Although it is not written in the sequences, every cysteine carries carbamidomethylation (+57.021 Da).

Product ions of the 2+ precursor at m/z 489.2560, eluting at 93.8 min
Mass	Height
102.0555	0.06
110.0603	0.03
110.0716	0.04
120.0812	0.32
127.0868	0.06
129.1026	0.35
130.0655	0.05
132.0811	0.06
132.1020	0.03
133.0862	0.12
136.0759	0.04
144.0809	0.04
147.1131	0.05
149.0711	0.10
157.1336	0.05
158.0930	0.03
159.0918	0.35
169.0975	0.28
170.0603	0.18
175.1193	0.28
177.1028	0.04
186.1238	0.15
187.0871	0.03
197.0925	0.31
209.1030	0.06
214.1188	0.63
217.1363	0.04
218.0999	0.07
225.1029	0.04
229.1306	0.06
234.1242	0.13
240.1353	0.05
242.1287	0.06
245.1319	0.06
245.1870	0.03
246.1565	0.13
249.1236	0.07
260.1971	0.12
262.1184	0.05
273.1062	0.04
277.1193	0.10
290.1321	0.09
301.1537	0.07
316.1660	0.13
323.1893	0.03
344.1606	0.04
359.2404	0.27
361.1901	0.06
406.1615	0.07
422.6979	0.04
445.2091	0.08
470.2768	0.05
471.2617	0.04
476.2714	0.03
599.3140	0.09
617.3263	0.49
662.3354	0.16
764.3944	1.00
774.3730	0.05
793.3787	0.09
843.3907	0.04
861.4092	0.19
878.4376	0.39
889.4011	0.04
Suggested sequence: VNFEELAR
Certainty: very high
Elemental formula: C43H68N12O14
Calculated mass: 976.4978 Da
Precursor mass error: -0.4 ppm
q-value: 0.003
Peptide ends: one end was not made by the enzyme
Assigned peaks:
102.0555 → E immonium
120.0812 → F immonium
158.0930 → y1-NH3
175.1193 → y1
186.1238 → a2
197.0925 → b2-NH3
214.1188 → b2
229.1306 → y2-NH3
234.1242 → int. NF-CO
246.1565 → y2
249.1236 → int. FE-CO
262.1184 → int. NF
277.1193 → int. FE
344.1606 → b3-NH3
359.2404 → y3
361.1901 → b3
406.1615 → int. FEE
470.2768 → y4-H2O
471.2617 → y4-NH3
599.3140 → y5-H2O
617.3263 → y5
764.3944 → y6
861.4092 → y7-NH3
878.4376 → y7

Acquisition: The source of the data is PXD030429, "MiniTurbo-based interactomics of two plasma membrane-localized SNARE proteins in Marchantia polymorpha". The specimen is from Marchantia polymorpha. The proteins were cleaved with trypsin. Fragmentation by HCD; spectra measured on Q Exactive.